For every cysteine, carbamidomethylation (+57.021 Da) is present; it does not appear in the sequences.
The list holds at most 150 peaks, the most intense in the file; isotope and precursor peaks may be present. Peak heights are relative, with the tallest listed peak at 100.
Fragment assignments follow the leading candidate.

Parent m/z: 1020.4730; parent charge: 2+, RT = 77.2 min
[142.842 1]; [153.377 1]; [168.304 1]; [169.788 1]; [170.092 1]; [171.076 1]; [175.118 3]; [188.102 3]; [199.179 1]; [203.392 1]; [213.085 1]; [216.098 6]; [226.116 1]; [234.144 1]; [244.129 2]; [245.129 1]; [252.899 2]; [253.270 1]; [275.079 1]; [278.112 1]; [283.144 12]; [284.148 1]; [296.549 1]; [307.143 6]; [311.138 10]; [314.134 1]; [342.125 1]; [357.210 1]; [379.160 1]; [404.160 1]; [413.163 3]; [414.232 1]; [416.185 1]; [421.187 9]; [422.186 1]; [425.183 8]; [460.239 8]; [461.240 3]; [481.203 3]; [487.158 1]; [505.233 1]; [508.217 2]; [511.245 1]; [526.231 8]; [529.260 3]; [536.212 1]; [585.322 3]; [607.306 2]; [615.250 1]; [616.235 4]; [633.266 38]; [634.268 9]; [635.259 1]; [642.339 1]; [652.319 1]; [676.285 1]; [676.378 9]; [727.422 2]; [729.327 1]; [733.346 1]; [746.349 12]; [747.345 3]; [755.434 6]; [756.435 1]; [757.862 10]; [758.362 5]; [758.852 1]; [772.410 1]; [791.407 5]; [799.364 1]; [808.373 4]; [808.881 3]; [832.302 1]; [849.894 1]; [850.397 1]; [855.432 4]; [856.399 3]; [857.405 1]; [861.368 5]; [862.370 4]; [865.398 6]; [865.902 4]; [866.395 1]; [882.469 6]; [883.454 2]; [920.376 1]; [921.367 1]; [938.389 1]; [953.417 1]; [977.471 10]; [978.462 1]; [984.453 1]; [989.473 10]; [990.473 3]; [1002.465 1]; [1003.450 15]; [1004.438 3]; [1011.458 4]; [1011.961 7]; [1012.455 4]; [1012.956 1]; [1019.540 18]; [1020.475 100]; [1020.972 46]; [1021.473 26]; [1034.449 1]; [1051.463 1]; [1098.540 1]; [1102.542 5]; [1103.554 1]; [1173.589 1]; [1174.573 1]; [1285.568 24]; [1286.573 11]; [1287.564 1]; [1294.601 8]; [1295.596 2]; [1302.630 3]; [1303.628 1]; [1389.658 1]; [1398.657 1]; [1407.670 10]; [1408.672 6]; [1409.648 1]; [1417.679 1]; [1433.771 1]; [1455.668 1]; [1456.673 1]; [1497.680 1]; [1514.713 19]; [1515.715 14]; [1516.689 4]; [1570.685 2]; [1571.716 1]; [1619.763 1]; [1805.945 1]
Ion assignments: [(307.143, "y2 +CK"), (421.187, "y3 +N"), (536.212, "y4 +D"), (633.266, "y5 +P"), (746.349, "y6 +I"), (861.368, "y7 +D"), (989.473, "y8 +K"), (1102.542, "y9 +I"), (1173.589, "y10 +A"), (1302.630, "y11 +E"), (1417.679, "y12 +D"), (1514.713, "y13 +P"), (757.862, "y13++"), (808.373, "y14++ +T"), (865.398, "y15++ +N"), (311.138, "b2 +FY"), (425.183, "b3 +N"), (526.231, "b4 +T"), (938.389, "b8"), (1051.463, "b9 +I"), (1294.601, "b11 +KD"), (1407.670, "b12 +I"), (1619.763, "b14 +PD"), (404.160, "y3-NH3"), (615.250, "y5-H2O"), (616.235, "y5-NH3"), (729.327, "y6-NH3"), (1497.680, "y13-NH3"), (799.364, "y14-H2O++"), (856.399, "y15-H2O++"), (508.217, "b4-H2O"), (920.376, "b8-H2O"), (921.367, "b8-NH3"), (1034.449, "b9-NH3"), (1389.658, "b12-H2O"), (283.144, "a2"), (1011.458, "p-H2O++"), (1011.961, "p-NH3++"), (1020.475, "p++"), (188.102, "NT-CO internal"), (213.085, "PD internal"), (216.098, "NT internal"), (244.129, "KD internal"), (275.079, "NC internal"), (278.112, "YN internal"), (314.134, "TPD internal"), (357.210, "IKD internal"), (379.160, "YNT internal"), (413.163, "PDEA internal"), (487.158, "PDNC internal"), (284.148, "a2 iso1"), (634.268, "y5 iso1"), (758.362, "y13++ iso1"), (808.881, "y14++ iso1"), (862.370, "y7 iso1"), (865.902, "y15++ iso1"), (990.473, "y8 iso1"), (1012.455, "p-NH3++ iso1"), (1012.956, "p-NH3++ iso2"), (1020.972, "p++ iso1"), (1021.473, "p++ iso2"), (1103.554, "y9 iso1"), (1295.596, "b11 iso1"), (1303.628, "y11 iso1"), (1408.672, "b12 iso1"), (1515.715, "y13 iso1")]
Best match: FYNTPDEAIKDIPDNCK
Confidence: secure
Modified residues: only the fixed ones; Elemental formula: C89H134N22O31S; Monoisotopic mass: 2038.9306 Da; Precursor mass error: +0.4 ppm; Backbone bonds with an ion: 14 of 16; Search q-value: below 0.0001; Neutral mass: 2038.931 Da; Order taken from the database: F1-Y2, C16-K17

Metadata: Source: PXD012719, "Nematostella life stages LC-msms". The sample originates from Nematostella vectensis. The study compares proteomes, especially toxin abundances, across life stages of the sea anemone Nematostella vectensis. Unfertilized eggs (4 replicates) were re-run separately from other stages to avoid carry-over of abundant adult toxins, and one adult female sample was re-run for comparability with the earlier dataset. The proteins had been digested by trypsin. Spectra were acquired by HCD fragmentation; the instrument was Q Exactive.